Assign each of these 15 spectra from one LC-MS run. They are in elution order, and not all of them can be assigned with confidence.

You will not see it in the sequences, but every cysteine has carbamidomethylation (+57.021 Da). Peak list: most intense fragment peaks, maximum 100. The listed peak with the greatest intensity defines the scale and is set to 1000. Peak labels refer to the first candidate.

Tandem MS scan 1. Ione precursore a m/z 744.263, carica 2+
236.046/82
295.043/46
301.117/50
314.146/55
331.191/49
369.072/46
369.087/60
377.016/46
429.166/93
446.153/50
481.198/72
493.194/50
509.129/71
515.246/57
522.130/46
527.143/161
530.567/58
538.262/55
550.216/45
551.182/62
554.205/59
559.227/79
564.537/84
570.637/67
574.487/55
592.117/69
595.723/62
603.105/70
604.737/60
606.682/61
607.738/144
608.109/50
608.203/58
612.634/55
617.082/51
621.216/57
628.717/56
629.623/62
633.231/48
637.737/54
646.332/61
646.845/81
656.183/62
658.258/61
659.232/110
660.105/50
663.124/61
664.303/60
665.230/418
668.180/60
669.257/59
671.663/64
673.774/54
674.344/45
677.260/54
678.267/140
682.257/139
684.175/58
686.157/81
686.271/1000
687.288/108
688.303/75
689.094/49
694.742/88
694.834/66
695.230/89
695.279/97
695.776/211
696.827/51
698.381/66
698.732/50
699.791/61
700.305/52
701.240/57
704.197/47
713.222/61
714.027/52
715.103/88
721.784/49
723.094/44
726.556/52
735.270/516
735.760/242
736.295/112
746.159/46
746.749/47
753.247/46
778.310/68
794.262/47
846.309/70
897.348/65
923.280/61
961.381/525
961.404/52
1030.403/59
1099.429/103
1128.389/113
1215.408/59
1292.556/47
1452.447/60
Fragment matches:
678.27  y6
961.38  y9
481.20  y9^2+
1128.39  y10
1215.41  y11
608.20  y11^2+
665.23  y13^2+
527.14  b6
753.25  b8
846.31  y8-18
1030.40  y10-98
559.23  y11-98^2+
429.17  b6-98
509.13  b6-18
695.28  precursor-98^2+
735.27  precursor-18^2+
735.76  precursor-17^2+
Candidate: SAGGSS[Phospho]PEGGEDSDR
How sure: 85%
Also possible: nothing close
Theoretical neutral mass: 1486.5209 Da | Share of listed intensity explained: 31% | Cleavages seen: 6 of 14 | Order taken from the database: S1-A2, P7-E8, G10-R15

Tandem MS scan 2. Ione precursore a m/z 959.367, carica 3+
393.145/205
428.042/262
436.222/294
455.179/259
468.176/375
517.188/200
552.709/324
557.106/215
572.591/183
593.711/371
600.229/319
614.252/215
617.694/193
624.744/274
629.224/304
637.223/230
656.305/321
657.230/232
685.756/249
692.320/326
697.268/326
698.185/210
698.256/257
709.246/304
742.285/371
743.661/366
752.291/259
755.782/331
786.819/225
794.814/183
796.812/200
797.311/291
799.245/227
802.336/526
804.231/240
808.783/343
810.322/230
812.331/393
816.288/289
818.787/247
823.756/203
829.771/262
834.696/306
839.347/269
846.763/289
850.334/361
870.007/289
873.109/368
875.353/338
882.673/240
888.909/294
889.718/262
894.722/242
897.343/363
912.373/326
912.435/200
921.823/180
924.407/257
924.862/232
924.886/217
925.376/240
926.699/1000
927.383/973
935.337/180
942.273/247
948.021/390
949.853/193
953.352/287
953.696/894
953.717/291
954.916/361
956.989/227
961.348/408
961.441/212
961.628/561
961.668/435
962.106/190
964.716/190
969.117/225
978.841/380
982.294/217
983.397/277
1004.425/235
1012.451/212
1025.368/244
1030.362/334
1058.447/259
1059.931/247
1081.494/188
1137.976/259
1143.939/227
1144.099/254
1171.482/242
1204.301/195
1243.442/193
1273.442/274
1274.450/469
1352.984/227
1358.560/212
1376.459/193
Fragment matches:
935.34  y7
468.18  y7^2+
697.27  y11^2+
802.34  y13^2+
924.89  y16^2+
882.67  y23^3+
1273.44  b12
637.22  b12^2+
685.76  b13^2+
742.29  b14^2+
1243.44  b22^2+
797.31  b15-18^2+
926.70  precursor-98^3+
953.35  precursor-18^3+
953.70  precursor-17^3+
Candidate: TEHSHS[Phospho]PGDSSAPIQNTDCCHSSER
How sure: 40%
Also possible: T[Phospho]EHSHSPGDSSAPIQNTDCCHSSER, probability 30%; TEHS[Phospho]HSPGDSSAPIQNTDCCHSSER, probability 20%
The fragments leave the site open.

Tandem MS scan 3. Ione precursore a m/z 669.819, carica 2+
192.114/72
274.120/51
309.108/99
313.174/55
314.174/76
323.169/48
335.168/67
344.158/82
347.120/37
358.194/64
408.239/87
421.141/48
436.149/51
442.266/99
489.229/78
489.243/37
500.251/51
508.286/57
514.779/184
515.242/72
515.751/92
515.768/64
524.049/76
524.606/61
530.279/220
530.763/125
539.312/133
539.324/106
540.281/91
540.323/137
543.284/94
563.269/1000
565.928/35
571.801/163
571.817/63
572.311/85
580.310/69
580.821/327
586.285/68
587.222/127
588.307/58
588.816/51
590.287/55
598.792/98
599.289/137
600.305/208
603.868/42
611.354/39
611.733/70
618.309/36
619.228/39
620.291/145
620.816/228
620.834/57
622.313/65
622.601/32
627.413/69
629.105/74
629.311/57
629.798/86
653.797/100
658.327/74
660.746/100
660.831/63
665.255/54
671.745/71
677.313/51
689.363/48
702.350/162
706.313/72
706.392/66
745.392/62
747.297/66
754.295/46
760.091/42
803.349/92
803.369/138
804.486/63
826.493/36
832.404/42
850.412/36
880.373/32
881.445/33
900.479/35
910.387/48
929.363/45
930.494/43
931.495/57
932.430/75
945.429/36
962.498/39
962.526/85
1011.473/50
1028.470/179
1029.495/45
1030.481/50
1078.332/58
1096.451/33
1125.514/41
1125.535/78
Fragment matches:
442.27  y4
539.32  y5
706.31  y6
803.37  y7
1028.47  y9
1125.54  y10
563.27  y10^2+
598.79  y11^2+
930.49  y9-98
1011.47  y9-17
590.29  y11-17^2+
702.35  b8-98
880.37  b9-17
620.83  precursor-98^2+
660.83  precursor-18^2+
323.17  PPQ internal
587.22  PPQPS[Phospho] internal
599.29  y11^2+ iso1
Candidate: AAAPPQPS[Phospho]PPPTK
How sure: 99%
Also possible: nothing close
Theoretical neutral mass: 1337.6381 Da | Share of listed intensity explained: 29% | Cleavages seen: 7 of 12 | Order taken from the database: P5-Q6, P10-K13

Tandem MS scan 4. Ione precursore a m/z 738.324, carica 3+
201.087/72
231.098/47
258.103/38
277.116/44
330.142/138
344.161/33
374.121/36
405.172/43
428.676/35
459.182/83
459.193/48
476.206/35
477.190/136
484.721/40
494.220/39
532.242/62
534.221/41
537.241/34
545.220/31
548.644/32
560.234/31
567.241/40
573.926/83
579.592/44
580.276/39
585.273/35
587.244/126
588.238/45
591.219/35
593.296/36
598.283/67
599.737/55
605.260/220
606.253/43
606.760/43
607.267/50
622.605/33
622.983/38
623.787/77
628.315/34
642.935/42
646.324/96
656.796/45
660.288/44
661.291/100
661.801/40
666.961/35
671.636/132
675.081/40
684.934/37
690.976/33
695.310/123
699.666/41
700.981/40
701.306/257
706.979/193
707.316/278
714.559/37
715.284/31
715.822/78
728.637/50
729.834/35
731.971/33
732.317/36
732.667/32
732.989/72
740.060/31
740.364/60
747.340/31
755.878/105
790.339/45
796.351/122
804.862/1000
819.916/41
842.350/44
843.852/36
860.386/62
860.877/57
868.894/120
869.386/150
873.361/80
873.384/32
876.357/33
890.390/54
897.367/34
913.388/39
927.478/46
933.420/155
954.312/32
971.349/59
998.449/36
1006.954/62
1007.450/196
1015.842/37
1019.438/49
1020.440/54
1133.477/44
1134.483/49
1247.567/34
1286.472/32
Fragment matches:
1007.45  y8
598.28  y10^2+
804.86  y14^2+
868.89  y15^2+
933.42  y16^2+
1006.95  y17^2+
671.64  y17^3+
695.31  y18^3+
201.09  b2
477.19  b4
605.26  b5
747.34  y13-18^2+
755.88  y14-98^2+
796.35  y14-17^2+
819.92  y15-98^2+
860.39  y15-17^2+
998.45  y17-17^2+
330.14  b3-18
459.19  b4-18
587.24  b5-18
588.24  b5-17
913.39  b8-18
732.32  precursor-18^3+
732.67  precursor-17^3+
Candidate: EAFEQPQTSSTPPRDLDS[Phospho]K
How sure: 45%
Also possible: EAFEQPQTSST[Phospho]PPRDLDSK, probability 25%; EAFEQPQTSS[Phospho]TPPRDLDSK, probability 10%; EAFEQPQTS[Phospho]STPPRDLDSK, probability 5%
The fragments leave the site open.

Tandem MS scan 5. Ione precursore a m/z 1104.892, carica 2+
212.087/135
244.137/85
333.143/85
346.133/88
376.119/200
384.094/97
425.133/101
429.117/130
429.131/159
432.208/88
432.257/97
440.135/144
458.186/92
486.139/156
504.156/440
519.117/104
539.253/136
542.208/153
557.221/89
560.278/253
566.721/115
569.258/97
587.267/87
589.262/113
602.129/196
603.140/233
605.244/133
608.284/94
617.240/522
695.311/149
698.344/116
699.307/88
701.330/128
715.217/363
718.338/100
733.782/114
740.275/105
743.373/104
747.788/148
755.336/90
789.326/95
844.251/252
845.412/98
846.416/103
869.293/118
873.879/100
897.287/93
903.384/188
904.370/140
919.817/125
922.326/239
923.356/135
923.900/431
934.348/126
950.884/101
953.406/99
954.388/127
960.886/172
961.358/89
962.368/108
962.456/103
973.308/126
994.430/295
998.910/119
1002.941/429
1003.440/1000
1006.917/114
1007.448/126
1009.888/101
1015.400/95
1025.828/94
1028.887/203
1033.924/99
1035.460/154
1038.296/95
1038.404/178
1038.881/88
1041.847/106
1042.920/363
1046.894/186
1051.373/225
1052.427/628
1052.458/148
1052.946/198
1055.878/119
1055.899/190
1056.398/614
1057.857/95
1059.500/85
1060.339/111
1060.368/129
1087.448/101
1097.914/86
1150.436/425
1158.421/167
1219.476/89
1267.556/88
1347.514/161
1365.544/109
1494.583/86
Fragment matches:
602.13  y5
715.22  y6
844.25  y7
1158.42  y10
539.25  b5
922.33  b8
1051.37  b9
1150.44  b10
1365.54  b12
1494.58  b13
747.79  b13^2+
504.16  y5-98
617.24  y6-98
961.36  y9-98
608.28  b6-98
695.31  b7-98
953.41  b9-98
1052.46  b10-98
566.72  b10-18^2+
1219.48  b11-18
1267.56  b12-98
1347.51  b12-18
755.34  b14-98^2+
960.89  b17-98^2+
1055.90  precursor-98^2+
962.37  y9-98 iso1
Candidate: IHSNSS[Phospho]SEEVSQELES[Phospho]DDG
How sure: 55%
Also possible: IHSNSSS[Phospho]EEVSQELES[Phospho]DDG, probability 35%; IHSNS[Phospho]SSEEVSQELES[Phospho]DDG, probability 5%
The fragments leave the site open.

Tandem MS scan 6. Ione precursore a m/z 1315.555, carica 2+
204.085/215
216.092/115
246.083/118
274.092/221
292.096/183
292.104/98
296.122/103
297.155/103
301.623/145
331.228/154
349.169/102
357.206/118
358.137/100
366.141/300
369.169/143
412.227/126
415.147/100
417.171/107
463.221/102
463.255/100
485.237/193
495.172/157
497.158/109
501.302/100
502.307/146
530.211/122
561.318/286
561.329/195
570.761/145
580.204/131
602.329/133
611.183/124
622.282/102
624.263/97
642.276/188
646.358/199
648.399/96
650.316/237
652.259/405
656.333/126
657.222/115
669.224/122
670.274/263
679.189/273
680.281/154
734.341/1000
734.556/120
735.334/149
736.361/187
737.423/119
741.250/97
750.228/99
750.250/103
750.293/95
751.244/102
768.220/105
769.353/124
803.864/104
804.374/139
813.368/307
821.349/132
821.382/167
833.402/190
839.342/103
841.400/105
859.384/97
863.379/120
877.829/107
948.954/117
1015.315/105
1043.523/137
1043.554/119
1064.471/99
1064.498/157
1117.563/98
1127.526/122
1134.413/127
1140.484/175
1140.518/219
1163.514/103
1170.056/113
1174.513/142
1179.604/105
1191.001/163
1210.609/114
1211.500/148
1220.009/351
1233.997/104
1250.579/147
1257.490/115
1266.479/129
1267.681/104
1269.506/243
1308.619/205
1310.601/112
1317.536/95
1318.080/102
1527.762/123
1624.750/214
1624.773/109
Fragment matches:
463.22  y5
734.34  y8
833.40  y9
1064.50  y12
1250.58  y14
1174.51  y25-18^2+
679.19  b6-18
670.27  b7-98
750.23  b7-18
Candidate: S[Phospho]PSEESAPTTSPESVSGSVPSSGSSGR
How sure: 50%
Also possible: SPSEES[Phospho]APTTSPESVSGSVPSSGSSGR, probability 5%
The fragments leave the site open.

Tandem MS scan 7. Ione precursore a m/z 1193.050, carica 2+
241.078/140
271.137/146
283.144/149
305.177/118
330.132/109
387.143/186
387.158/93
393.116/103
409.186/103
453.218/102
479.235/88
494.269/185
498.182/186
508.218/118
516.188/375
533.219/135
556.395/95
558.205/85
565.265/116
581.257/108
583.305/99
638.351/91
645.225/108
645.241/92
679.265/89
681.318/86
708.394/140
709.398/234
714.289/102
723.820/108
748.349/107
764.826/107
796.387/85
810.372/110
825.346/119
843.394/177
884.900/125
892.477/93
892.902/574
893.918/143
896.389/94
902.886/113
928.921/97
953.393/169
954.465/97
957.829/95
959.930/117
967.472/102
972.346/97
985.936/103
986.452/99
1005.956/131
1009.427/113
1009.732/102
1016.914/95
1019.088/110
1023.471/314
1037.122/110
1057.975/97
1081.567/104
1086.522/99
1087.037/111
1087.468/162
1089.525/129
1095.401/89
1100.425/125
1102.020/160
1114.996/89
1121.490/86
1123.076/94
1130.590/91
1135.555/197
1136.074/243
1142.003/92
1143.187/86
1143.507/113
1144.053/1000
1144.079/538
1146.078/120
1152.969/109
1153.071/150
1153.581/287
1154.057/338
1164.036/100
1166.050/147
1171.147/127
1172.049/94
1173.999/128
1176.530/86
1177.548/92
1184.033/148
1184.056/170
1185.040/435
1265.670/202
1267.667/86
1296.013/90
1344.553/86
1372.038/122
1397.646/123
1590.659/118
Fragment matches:
708.39  y6
967.47  y9
494.27  b5
954.47  b9
893.92  y16-18^2+
1009.43  y19-18^2+
1023.47  b10-98
1144.05  precursor-98^2+
1184.06  precursor-18^2+
Candidate: LVHSGSGCRS[Phospho]PSLGSDLTFATR
How sure: 35%
Also possible: LVHSGSGCRSPS[Phospho]LGSDLTFATR, probability 10%; LVHSGSGCRSPSLGS[Phospho]DLTFATR, probability 5%
The fragments leave the site open.

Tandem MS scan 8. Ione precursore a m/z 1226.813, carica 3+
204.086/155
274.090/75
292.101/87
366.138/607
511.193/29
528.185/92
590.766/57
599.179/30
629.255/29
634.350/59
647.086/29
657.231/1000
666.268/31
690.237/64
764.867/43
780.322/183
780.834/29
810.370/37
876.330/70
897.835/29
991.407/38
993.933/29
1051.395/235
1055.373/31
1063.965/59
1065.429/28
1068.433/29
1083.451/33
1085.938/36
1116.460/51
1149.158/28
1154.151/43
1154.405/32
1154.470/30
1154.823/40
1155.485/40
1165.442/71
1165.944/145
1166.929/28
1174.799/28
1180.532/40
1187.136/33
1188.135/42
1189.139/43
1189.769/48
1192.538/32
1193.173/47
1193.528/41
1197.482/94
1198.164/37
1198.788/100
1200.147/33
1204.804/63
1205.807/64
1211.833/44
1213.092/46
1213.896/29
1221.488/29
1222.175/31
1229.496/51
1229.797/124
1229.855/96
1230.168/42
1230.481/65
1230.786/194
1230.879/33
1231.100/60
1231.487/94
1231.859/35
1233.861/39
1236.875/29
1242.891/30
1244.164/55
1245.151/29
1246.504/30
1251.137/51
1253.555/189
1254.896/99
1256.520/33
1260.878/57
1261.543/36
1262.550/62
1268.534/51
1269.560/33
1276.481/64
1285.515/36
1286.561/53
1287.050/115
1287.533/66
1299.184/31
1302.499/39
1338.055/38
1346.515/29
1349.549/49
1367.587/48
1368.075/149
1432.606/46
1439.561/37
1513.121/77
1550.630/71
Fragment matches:
1180.53  y12
590.77  y12^2+
780.32  y15^2+
1051.40  y19^2+
1165.44  y21^2+
876.33  b8
1349.55  b13
1116.46  y21-98^2+
1230.48  b12-18
1231.49  b12-17
1165.94  y21^2+ iso1
Candidate: SNDSTEQNLSDGTPMPDS[Phospho]YPTT[Phospho]PSSTDAATSESK
How sure: 25%
Also possible: SNDSTEQNLSDGTPMPDSY[Phospho]PTT[Phospho]PSSTDAATSESK, probability 15%; SNDSTEQNLSDGTPMPDS[Phospho]YPT[Phospho]TPSSTDAATSESK, probability 10%; SNDSTEQNLSDGTPMPDSY[Phospho]PT[Phospho]TPSSTDAATSESK, probability 5%
The fragments leave the site open.

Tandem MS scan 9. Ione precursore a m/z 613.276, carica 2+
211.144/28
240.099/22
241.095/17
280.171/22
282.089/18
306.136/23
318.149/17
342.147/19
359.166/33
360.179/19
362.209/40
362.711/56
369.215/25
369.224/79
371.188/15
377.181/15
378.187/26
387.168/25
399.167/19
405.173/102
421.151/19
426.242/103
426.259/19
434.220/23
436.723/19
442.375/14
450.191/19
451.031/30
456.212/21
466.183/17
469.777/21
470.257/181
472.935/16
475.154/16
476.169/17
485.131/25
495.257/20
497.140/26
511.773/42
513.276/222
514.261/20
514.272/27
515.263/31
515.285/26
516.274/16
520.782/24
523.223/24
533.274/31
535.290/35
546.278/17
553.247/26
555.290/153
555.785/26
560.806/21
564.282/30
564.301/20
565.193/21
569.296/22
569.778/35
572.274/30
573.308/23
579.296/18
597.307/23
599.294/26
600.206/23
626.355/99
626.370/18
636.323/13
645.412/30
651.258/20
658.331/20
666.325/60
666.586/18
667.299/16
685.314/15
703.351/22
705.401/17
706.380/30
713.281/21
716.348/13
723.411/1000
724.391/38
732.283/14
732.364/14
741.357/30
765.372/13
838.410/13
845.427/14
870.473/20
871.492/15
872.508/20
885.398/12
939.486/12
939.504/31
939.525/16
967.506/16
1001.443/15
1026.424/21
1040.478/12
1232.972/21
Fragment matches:
369.22  y3
426.24  y4
513.28  y5
626.36  y6
723.41  y7
362.21  y7^2+
870.47  y8
569.78  y10^2+
600.21  b5
713.28  b6
495.26  y5-18
705.40  y7-18
706.38  y7-17
939.50  y9-98
470.26  y9-98^2+
520.78  y10-98^2+
405.17  b4-98
564.30  precursor-98^2+
211.14  PL internal
Candidate: STS[Phospho]FPLSGPPR
How sure: 85%
Also possible: ST[Phospho]SFPLSGPPR, probability 10%; S[Phospho]TSFPLSGPPR, probability 5%
The fragments leave the site open.
Theoretical neutral mass: 1224.5540 Da | Share of listed intensity explained: 52% | Cleavages seen: 7 of 10 | Order taken from the database: T2-S3, P9-R11

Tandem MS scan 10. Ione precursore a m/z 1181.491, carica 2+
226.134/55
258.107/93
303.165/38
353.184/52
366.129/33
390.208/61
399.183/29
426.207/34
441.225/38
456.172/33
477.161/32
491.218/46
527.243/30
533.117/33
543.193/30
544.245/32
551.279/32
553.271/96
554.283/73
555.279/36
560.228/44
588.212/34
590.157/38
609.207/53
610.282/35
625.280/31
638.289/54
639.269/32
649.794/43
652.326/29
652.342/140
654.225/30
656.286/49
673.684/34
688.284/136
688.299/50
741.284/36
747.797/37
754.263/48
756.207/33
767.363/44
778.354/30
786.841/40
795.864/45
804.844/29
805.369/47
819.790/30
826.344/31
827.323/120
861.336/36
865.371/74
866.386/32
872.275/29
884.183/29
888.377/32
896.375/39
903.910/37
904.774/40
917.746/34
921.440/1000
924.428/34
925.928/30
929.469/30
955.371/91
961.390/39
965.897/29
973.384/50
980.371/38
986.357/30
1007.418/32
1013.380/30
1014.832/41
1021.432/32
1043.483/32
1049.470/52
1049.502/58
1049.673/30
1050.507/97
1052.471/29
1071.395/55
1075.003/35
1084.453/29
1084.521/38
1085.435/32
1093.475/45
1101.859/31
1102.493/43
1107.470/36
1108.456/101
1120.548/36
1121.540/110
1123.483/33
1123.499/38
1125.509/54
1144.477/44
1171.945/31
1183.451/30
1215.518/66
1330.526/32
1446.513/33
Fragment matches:
390.21  y3
553.27  y4
652.34  y5
767.36  y6
921.44  y8
1049.50  y9
1120.55  y10
258.11  b2
754.26  b6
980.37  b8
795.86  y14-18^2+
903.91  y16-98^2+
1108.46  y19-17^2+
353.18  b3-18
527.24  b5-98
656.29  b6-98
1144.48  b10-98
1215.52  b11-98
Candidate: EQISS[Phospho]EPEDFAQPGDVYSQR
How sure: 75%
Also possible: EQIS[Phospho]SEPEDFAQPGDVYSQR, probability 20%
The fragments leave the site open.

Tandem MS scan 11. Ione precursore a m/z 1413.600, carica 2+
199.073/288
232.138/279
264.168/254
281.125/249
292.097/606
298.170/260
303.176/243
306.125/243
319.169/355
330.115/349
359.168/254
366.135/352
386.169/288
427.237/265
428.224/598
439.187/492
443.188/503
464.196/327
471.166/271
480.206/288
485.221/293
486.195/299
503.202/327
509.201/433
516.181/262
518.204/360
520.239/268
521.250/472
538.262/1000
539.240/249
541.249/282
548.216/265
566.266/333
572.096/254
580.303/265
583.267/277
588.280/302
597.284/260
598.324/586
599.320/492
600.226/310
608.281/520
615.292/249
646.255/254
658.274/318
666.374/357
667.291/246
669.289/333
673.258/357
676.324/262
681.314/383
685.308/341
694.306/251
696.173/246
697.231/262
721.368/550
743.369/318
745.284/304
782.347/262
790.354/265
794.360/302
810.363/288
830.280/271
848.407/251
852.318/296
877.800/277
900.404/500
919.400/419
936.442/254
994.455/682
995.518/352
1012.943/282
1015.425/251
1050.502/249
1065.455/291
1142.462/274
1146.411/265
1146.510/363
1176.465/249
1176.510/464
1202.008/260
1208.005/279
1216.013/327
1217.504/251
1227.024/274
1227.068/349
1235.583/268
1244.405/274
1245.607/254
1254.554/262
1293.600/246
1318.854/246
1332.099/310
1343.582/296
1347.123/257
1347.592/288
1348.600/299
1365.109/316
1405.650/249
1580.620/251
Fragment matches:
232.14  y2
319.17  y3
521.25  y5
608.28  y6
721.37  y7
994.46  y10
443.19  b5
685.31  b7
1176.51  b12
848.41  y9-17
1227.02  y24-18^2+
1235.58  y25-98^2+
538.26  b6-18
539.24  b6-17
Candidate: GSNPSLESTSSELSTSTS[Phospho]EGSLSAMSGR
How sure: 30%
Also possible: GSNPSLESTSSELSTS[Phospho]TSEGSLSAMSGR, probability 25%; GSNPSLESTSSELS[Phospho]TSTSEGSLSAMSGR, probability 15%; GSNPSLESTSSELST[Phospho]STSEGSLSAMSGR, probability 10%
The fragments leave the site open.

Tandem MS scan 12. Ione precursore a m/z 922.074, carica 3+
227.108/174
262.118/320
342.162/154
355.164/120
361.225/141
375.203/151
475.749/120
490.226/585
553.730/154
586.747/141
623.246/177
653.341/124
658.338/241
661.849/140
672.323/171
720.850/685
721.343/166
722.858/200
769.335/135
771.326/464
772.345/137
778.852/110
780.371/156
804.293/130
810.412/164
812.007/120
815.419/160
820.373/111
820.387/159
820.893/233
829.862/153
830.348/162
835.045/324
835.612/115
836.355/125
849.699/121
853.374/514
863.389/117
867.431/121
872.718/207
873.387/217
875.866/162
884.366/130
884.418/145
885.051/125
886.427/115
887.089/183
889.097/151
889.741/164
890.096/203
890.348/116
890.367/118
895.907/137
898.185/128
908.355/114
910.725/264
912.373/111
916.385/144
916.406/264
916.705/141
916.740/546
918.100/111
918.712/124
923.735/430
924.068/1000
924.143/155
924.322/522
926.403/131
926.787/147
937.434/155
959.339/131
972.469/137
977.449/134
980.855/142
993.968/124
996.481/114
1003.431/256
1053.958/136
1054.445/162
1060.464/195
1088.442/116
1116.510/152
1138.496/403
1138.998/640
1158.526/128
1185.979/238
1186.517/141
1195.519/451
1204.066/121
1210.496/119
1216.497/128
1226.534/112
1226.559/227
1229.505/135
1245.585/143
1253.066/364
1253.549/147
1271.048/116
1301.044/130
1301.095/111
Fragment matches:
658.34  y6
672.32  y12^2+
720.85  y13^2+
1195.52  y21^2+
835.05  y22^3+
262.12  b2
375.20  b3
490.23  b4
1060.46  b9
1053.96  b18^2+
1186.52  y21-18^2+
1226.56  b11-98
1301.04  b23-17^2+
916.41  precursor-17^3+
916.74  precursor-17^3+ iso1
Candidate: FNIDGNNERPS[Phospho]PPPNVDYPLDGEK
How sure: 75%
Also possible: FNIDGNNERPSPPPNVDY[Phospho]PLDGEK, probability 15%
The fragments leave the site open.

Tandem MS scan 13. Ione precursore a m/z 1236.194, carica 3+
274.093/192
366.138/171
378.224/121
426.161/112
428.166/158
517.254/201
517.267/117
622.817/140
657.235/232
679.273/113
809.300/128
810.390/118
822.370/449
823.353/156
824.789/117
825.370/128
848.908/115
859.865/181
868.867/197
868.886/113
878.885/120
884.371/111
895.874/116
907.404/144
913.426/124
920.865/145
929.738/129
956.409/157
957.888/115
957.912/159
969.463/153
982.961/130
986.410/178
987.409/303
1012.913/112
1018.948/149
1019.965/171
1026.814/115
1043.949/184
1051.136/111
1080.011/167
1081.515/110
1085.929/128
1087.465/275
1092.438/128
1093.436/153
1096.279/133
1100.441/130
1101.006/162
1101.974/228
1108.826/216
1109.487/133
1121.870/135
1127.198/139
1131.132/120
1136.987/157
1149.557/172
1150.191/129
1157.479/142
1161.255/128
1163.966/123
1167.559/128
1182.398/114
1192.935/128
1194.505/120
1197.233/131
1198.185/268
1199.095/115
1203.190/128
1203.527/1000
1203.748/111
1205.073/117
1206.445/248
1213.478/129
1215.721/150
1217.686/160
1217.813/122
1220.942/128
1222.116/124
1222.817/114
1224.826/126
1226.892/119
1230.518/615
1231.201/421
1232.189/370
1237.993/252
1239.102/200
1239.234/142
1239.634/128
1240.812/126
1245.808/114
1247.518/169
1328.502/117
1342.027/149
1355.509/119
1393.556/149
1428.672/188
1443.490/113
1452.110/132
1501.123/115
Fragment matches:
822.37  y7
1149.56  y10
957.89  y16^2+
986.41  y17^2+
1136.99  y20^2+
809.30  b8
1393.56  b26^2+
884.37  y15-18^2+
825.37  b9-98
859.87  b17-17^2+
969.46  b20-98^2+
1213.48  b23-17^2+
1328.50  b25-17^2+
1203.53  precursor-98^3+
1230.52  precursor-17^3+
Candidate: T[Phospho]SDPSAAVNHVSSTTSLGENYEDDDLVNSDEVMK
How sure: 35%
Also possible: TSDPS[Phospho]AAVNHVSSTTSLGENYEDDDLVNSDEVMK, probability 30%; TS[Phospho]DPSAAVNHVSSTTSLGENYEDDDLVNSDEVMK, probability 15%
The fragments leave the site open.

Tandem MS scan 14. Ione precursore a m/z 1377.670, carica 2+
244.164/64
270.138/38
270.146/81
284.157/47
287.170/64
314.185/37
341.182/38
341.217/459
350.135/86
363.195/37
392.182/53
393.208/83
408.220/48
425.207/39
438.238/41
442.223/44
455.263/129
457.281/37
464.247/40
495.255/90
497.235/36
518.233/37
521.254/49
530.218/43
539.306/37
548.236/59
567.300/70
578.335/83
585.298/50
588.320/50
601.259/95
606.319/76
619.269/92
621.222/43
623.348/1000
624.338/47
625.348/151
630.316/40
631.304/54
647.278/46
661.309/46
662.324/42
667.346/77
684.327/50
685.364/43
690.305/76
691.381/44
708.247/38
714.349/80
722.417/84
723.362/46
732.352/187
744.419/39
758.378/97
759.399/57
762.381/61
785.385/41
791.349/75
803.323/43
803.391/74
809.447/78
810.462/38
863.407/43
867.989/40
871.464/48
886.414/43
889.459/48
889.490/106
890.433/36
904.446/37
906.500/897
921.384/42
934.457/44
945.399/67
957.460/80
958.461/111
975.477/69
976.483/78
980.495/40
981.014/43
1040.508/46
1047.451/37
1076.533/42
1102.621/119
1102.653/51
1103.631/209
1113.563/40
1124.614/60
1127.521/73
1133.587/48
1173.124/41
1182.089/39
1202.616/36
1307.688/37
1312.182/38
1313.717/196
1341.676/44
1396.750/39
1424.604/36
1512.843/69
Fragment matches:
244.16  y2
341.22  y3
455.26  y4
623.35  y6
722.42  y7
809.45  y8
906.50  y9
1102.62  y11
1313.72  y13
890.43  y17^2+
976.48  y19^2+
1182.09  y24^2+
392.18  b3
661.31  b6
732.35  b7
803.39  b8
904.45  b9
975.48  b10
1076.53  b11
438.24  y4-17
606.32  y6-17
1396.75  y14-18
714.35  b7-18
785.39  b8-18
886.41  b9-18
957.46  b10-18
270.15  PAT internal
341.18  PATA internal
408.22  PNPV internal
Candidate: YDIPATAATATS[Phospho]PTPNPVPSVPANPPK
How sure: 60%
Also possible: YDIPATAATATSPT[Phospho]PNPVPSVPANPPK, probability 35%
The fragments leave the site open.

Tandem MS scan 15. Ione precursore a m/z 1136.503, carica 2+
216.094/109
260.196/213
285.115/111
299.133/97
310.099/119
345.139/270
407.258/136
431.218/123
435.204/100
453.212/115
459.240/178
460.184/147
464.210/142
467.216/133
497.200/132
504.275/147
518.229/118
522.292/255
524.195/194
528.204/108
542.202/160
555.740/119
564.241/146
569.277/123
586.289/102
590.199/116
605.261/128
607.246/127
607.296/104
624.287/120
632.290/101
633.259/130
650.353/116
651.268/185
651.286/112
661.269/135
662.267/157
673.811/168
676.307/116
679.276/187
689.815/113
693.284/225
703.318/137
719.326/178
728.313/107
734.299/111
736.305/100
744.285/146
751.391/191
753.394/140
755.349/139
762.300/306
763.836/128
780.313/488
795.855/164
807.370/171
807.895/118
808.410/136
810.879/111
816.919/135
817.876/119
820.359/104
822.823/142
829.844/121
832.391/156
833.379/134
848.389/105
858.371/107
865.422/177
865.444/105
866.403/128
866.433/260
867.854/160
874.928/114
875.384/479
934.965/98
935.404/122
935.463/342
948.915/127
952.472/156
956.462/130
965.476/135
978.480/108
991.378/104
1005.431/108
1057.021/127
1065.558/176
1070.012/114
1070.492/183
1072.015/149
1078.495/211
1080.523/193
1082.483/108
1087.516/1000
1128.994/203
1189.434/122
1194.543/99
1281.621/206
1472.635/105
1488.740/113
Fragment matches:
260.20  y2
407.26  y3
522.29  y4
650.35  y5
751.39  y6
865.44  y7
952.47  y8
1065.56  y9
1281.62  y11
816.92  y14^2+
991.38  b8
504.28  y4-18
935.46  y8-17
807.90  y14-18^2+
808.41  y14-17^2+
865.42  y15-18^2+
948.92  y16-18^2+
965.48  y17-98^2+
542.20  b5-98
679.28  b6-98
780.31  b7-98
1189.43  b10-18
1087.52  precursor-98^2+
345.14  TQD internal
Candidate: EDIS[Phospho]DHTLSELSNTQDFLK
How sure: 80%
Also possible: EDISDHT[Phospho]LSELSNTQDFLK, probability 20%
The fragments leave the site open.

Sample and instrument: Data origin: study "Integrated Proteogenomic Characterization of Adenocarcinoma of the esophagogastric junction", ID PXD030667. Organism: Homo sapiens. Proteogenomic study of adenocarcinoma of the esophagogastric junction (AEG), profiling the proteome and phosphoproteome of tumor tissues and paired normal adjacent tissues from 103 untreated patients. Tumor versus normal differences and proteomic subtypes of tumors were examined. The digestion used trypsin. Instrument: autoflex.